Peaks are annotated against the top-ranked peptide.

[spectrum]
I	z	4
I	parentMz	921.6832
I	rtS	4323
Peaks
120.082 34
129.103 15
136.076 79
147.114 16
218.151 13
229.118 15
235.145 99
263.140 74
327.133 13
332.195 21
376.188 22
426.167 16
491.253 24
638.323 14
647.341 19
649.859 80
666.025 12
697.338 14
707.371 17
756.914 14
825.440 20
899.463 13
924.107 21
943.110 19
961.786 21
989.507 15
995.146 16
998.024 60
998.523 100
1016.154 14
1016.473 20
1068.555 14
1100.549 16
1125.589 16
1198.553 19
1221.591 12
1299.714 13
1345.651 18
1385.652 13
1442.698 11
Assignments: y1 = 147.114, y2 = 218.151, y3 = 332.195, y6 = 647.341, y12++ = 649.859, y13++ = 707.371, y14++ = 756.914, y15++ = 825.440, y18++ = 998.024, y22++ = 1221.591, y27+++ = 961.786, b2 = 263.140, b4 = 491.253, b5 = 638.323, y1-H2O = 129.103, y18-NH3++ = 989.507, a2 = 235.145, LD internal = 229.118, GGPD internal = 327.133, LDF internal = 376.188, DFY internal = 426.167, PTFHVD internal = 697.338, imm F = 120.082, imm Y = 136.076, y18++ M+1 = 998.523
Suggested sequence: YVLDFYGGPDDENGM[Oxidation]PTFHVDVRPALDSLDNAK (confidence 0.90)
Modified residues: oxidation on M15
Chemical formula: C163H239N41O55S
Mass error: +4.1 ppm
Share of listed intensity explained: 78%
Bonds covered: 14 of 32
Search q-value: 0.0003
From protein: Holocytochrome-c synthase (CYC3, P06182)
Protein's organism: Saccharomyces cerevisiae
Precursor neutral mass: 3682.704 Da
Order not shown by the fragments: Y1-V2, L3-D4, G7-D11, E12-M15, P16-F18, V22-D27, S28-D30

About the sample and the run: Derived from Saccharomyces cerevisiae. Recorded for this sample: material: mitochondria; genotype: fmp40 deletion; method: Orbitrap Exploris 480, DDA positive mode. The peptides come from proteins digested with trypsin. Peptides were fragmented with HCD.